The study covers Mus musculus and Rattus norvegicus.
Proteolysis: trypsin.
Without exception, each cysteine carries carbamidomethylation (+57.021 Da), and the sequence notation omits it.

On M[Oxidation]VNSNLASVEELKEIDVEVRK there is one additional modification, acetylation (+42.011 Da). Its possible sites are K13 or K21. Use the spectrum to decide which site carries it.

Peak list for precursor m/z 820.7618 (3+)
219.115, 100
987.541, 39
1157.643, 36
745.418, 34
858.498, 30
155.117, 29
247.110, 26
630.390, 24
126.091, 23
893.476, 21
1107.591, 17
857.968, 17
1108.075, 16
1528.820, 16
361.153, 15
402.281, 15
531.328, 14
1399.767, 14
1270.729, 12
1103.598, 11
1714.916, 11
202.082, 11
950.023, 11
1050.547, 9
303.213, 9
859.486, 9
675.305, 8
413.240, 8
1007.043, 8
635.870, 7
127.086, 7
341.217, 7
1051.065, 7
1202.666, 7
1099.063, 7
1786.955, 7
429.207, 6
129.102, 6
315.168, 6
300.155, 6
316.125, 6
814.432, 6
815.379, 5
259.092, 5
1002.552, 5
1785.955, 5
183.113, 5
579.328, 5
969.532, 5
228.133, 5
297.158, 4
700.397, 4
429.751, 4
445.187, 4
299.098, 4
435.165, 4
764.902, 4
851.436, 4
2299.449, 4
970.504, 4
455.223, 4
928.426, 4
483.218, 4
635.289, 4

K13 is the modified position, so the peptide reads M[Oxidation]VNSNLASVEELK[Acetyl]EIDVEVRK. K13, not K21, is consistent with y6 at 745.418, y7 at 858.498 and y8 at 987.541.

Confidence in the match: 0.90
Identified fragments:
303.213: y2 +RK
402.281: y3 +V
531.328: y4 +E
630.390: y5 +V
745.418: y6 +D
858.498: y7 +I
429.751: y7++
987.541: y8 +E
1157.643: y9 +K[Acetyl]
579.328: y9++
1270.729: y10 +L
635.870: y10++
1399.767: y11 +E
700.397: y11++
1528.820: y12 +E
764.902: y12++
1714.916: y14 +SV
857.968: y14++
1785.955: y15 +A
893.476: y15++
950.023: y16++ +L
1007.043: y17++ +N
1050.547: y18++ +S
1107.591: y19++ +N
247.110: b2 +M[Oxidation]V
361.153: b3 +N
675.305: b6 +SNL
129.102: y1-H2O
969.532: y8-H2O
970.504: y8-NH3
1099.063: y19-NH3++
183.113: b2-CH4SO
297.158: b3-CH4SO
815.379: b8-H2O
219.115: a2
202.082: internal NS
228.133: internal NL
259.092: internal EE
300.155: internal K[Acetyl]E
315.168: internal SNL
316.125: internal NSN
413.240: internal ELK[Acetyl]
429.207: internal NSNL
445.187: internal SVEE
126.091: imm. K(ac)-NH3
1051.065: y18++ M+1
1108.075: y19++ M+1
1786.955: y15 M+1